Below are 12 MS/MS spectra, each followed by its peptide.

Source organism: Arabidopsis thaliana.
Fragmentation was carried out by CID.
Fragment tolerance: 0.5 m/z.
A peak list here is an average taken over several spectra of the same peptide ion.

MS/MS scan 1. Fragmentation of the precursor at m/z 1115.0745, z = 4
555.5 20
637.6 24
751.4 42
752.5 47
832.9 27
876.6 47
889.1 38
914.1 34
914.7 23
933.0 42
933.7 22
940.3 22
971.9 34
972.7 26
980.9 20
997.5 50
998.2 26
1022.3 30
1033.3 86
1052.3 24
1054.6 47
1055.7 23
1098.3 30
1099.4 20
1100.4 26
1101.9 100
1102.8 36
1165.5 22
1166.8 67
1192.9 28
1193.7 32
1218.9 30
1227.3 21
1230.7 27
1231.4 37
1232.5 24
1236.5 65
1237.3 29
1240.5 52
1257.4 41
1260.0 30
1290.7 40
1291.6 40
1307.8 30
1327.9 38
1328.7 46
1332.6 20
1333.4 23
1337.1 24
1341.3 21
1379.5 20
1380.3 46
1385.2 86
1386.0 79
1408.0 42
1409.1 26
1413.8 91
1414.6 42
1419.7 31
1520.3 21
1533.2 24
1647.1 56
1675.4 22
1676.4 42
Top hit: [+304.2054]-DSGDGTEQVLLDELTTFNDYIK[+304.2054]DNGPFINGEK[+304.2054]
Estimated probability: 90%
Share of listed intensity explained: 24%
What each peak is: 637.6 [y3], 751.4 [y4], 914.1 [y11++], 980.9 [b16-H2O++], 1052.3 [y13++], 1054.6 [b17-H2O++], 1165.5 [y8], 1166.8 [y15++], 1193.7 [b9], 1240.5 [y16++], 1260.0 [b20++], 1290.7 [y17++], 1341.3 [y18++], 1419.7 [b11], 1647.1 [b24++], 1675.4 [b25++]

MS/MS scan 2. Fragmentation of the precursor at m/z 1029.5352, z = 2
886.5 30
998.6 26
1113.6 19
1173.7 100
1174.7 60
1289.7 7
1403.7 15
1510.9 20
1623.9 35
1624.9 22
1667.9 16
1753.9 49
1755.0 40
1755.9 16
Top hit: [+304.2054]-STYNDINPGMIIPYR
Estimated probability: 90%
Share of listed intensity explained: 58%
What each peak is: 998.6 [b6], 1173.7 [y10], 1174.7 [y10 M+1], 1510.9 [b11], 1623.9 [b12], 1624.9 [b12 M+1]

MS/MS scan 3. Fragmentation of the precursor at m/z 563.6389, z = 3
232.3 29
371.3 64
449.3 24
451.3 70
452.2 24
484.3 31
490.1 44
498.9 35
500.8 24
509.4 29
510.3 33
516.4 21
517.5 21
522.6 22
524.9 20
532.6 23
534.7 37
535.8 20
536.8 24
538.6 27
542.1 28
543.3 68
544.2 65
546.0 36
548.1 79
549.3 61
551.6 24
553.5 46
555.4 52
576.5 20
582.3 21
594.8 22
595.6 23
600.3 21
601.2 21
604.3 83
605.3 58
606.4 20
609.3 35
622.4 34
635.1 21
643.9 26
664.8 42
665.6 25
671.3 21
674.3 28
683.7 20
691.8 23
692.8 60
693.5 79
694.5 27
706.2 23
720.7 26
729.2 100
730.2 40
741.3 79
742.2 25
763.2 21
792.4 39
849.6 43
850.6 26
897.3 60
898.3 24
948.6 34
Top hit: [+304.2054]-FGLAVGVHNEEGR
Estimated probability: 99%
Share of listed intensity explained: 43%
What each peak is: 232.3 [y2], 371.3 [y6++], 449.3 [y8++], 490.1 [y4], 498.9 [y9++], 509.4 [b2], 543.3 [b8++], 600.3 [b9++], 604.3 [y5], 622.4 [b3], 664.8 [b10++], 693.5 [b4], 694.5 [b4 M+1], 729.2 [b11++], 741.3 [y6], 742.2 [y6 M+1], 792.4 [b5], 849.6 [b6], 850.6 [b6 M+1], 897.3 [y8], 898.3 [y8 M+1], 948.6 [b7]

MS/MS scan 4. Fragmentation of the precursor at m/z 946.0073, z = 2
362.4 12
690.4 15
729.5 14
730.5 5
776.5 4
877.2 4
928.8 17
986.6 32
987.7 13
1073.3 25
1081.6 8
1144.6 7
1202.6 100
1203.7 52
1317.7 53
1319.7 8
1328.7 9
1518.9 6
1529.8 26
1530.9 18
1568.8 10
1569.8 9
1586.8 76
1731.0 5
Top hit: [+304.2054]-GPDDSEGTVVTGVVVR
Estimated probability: 90%
Share of listed intensity explained: 66%
What each peak is: 362.4 [b1], 729.5 [y7], 730.5 [y7 M+1], 776.5 [b5], 877.2 [a6], 986.6 [y10], 987.7 [y10 M+1], 1144.6 [b9-H2O], 1202.6 [y12], 1203.7 [y12 M+1], 1317.7 [y13], 1518.9 [b13], 1529.8 [y15], 1530.9 [y15 M+1]

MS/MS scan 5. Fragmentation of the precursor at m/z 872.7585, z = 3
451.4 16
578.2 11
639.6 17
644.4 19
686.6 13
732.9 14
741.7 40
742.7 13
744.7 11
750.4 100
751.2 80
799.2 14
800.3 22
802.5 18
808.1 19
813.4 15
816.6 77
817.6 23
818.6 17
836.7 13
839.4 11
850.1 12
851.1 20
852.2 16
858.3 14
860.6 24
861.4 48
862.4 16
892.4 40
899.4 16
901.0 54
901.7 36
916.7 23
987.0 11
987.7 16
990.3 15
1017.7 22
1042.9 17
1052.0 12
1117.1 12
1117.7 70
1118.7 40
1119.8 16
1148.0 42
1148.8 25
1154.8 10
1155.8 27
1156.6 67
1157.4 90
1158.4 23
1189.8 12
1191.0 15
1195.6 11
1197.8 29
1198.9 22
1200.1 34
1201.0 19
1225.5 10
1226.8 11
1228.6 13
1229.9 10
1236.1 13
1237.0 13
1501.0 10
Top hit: [+304.2054]-PIEGDWN[+0.9840]GAGC[+57.0215]HTNYSTK[+304.2054]
Estimated probability: 99%
Share of listed intensity explained: 39%
What each peak is: 451.4 [y1], 578.2 [y7++], 639.6 [y3], 644.4 [b3], 686.6 [y9++], 750.4 [y11++], 802.5 [y4], 808.1 [y12++], 816.6 [b5], 817.6 [b5 M+1], 851.1 [b13++], 901.0 [y13++], 916.7 [y5], 987.0 [y15++], 1017.7 [y6], 1117.7 [b7], 1118.7 [b7 M+1], 1154.8 [y7], 1156.6 [b8-H2O]

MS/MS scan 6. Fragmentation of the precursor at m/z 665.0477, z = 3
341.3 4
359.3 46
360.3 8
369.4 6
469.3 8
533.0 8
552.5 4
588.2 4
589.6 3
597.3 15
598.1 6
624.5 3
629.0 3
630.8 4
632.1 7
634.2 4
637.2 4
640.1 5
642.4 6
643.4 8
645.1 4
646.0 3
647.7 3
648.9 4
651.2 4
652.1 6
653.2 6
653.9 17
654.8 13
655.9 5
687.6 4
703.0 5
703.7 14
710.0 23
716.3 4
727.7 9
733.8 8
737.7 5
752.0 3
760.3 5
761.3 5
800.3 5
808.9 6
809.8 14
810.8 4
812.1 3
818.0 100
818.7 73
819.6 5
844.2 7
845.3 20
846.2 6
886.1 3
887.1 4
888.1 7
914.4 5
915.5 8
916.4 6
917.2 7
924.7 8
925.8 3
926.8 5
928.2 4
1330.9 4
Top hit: [+304.2054]-K[+304.2054]AEQQLVNDPSR
Estimated probability: 99%
Share of listed intensity explained: 36%
What each peak is: 359.3 [y3], 360.3 [y3 M+1], 588.2 [y5], 597.3 [b5++], 629.0 [y11++], 653.9 [b6++], 703.7 [b7++], 737.7 [b1], 800.3 [y7], 818.0 [b9++]

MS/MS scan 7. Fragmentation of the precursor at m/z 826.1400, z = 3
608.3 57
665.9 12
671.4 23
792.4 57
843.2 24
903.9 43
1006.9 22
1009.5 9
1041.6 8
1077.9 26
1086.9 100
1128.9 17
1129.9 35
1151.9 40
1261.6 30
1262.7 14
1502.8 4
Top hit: [+304.2054]-C[+57.0215]TILPQEDK[+304.2054]IPAIVDR
Estimated probability: 90%
Share of listed intensity explained: 62%
What each peak is: 608.3 [y8++], 665.9 [y9++], 671.4 [y15+++], 792.4 [b4], 843.2 [y12++], 903.9 [b10++], 1006.9 [y15++], 1151.9 [b15++], 1261.6 [b8], 1262.7 [b8 M+1]

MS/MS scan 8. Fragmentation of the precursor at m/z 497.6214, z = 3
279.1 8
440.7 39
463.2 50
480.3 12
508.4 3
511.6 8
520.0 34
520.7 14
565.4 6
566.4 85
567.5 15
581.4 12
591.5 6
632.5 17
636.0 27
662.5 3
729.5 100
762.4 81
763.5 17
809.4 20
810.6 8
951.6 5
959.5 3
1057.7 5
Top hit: [+304.2054]-VQVMYDK[+304.2054]
Estimated probability: 90%
Share of listed intensity explained: 65%
What each peak is: 463.2 [b5++], 480.3 [y5++], 520.7 [b6++], 566.4 [y2], 567.5 [y2 M+1], 729.5 [y3], 762.4 [b4], 763.5 [b4 M+1], 959.5 [y5]

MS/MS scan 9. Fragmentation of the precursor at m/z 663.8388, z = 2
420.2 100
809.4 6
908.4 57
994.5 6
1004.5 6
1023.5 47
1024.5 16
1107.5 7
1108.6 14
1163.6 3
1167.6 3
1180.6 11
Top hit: [+304.2054]-DAFGNANSAR
Estimated probability: 90%
Share of listed intensity explained: 40%
What each peak is: 420.2 [b1], 809.4 [b5], 994.5 [b7]

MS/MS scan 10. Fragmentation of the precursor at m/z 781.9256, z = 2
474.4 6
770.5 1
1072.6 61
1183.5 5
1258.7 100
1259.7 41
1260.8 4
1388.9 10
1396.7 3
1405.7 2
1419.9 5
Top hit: [+304.2054]-GEAGTGNVVEAVR
Estimated probability: 90%
Share of listed intensity explained: 34%
What each peak is: 474.4 [y4], 1072.6 [y11], 1183.5 [y12-H2O], 1388.9 [b12]

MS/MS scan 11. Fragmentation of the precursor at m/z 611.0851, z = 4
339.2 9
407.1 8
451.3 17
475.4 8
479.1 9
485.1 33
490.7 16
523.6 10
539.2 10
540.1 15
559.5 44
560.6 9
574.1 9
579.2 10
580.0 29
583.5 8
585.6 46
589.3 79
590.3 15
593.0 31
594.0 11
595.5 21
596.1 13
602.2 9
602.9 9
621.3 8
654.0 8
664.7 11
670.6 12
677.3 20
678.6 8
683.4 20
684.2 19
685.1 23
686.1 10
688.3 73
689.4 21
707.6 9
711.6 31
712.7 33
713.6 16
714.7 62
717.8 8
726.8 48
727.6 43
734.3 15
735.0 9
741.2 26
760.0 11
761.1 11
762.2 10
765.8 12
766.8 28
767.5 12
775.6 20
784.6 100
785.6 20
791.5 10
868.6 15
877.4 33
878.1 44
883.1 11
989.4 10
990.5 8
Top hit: [+304.2054]-GLNVWDSFTHRFPEK[+304.2054]
Estimated probability: 99%
Share of listed intensity explained: 45%
What each peak is: 407.1 [y7+++], 451.3 [y1], 475.4 [b2], 485.1 [y9+++], 559.5 [y6++], 585.6 [y11+++], 589.3 [b3], 590.3 [b3 M+1], 654.0 [b9-H2O++], 677.3 [y3], 683.4 [y8++], 688.3 [b4], 689.4 [b4 M+1], 717.8 [y9-H2O++], 726.8 [y9++], 784.6 [y10++], 877.4 [y11++], 883.1 [b12++], 989.4 [b6], 990.5 [b6 M+1]

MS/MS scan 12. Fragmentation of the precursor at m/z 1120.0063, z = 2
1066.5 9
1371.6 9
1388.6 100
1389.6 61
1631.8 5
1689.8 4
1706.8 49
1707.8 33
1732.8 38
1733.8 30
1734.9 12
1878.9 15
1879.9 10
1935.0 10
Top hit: [+304.2054]-SDTGGEPPEFGAAADGDADR
Estimated probability: 90%
Share of listed intensity explained: 92%
What each peak is: 1371.6 [y14-NH3], 1388.6 [y14], 1389.6 [y14 M+1], 1631.8 [y17], 1689.8 [b15-NH3], 1706.8 [b15], 1707.8 [b15 M+1], 1732.8 [y18], 1733.8 [y18 M+1], 1878.9 [b17], 1879.9 [b17 M+1]